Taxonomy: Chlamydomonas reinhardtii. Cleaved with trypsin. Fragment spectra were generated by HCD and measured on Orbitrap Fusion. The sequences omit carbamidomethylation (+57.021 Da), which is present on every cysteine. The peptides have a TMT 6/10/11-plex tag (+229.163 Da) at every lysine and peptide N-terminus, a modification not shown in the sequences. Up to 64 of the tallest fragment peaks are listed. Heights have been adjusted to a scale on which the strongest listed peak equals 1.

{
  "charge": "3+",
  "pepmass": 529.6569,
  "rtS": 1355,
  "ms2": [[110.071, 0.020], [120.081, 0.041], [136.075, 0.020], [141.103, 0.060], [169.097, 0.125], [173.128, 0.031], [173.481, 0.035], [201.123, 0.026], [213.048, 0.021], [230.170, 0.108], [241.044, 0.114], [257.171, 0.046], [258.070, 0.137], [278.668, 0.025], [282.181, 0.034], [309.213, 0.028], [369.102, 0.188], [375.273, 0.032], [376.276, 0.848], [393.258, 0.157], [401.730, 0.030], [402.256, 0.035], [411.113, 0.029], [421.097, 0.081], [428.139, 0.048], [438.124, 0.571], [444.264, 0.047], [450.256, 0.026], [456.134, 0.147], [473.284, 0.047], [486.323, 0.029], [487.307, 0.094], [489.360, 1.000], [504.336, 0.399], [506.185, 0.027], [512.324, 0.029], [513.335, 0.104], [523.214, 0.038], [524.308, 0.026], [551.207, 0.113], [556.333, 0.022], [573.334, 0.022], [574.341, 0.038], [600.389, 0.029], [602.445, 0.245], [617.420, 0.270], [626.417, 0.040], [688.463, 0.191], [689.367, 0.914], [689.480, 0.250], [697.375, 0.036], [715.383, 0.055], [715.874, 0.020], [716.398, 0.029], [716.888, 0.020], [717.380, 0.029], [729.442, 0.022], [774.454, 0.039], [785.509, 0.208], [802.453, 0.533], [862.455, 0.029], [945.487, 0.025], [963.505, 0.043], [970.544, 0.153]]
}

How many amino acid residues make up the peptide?
The peptide has 11 residues.

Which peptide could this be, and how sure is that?
TAATDLPALQK, probability 0.99

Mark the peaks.
y1+ at 376.28, y2+ at 504.34, y3+ at 617.42, y3++ at 309.21, y4+ at 688.46, y5+ at 785.51, y5++ at 393.26, b2+ at 402.26, b4+ at 574.34, b5+ at 689.37, b6+ at 802.45, b8+ at 970.54, y2-H2O+ at 486.32, y2-NH3+ at 487.31, y3-NH3+ at 600.39, b4-H2O+ at 556.33, a6+ at 774.45, internal PA-CO at 141.10, internal PA at 169.10, internal LPA at 282.18, tag ion at 230.17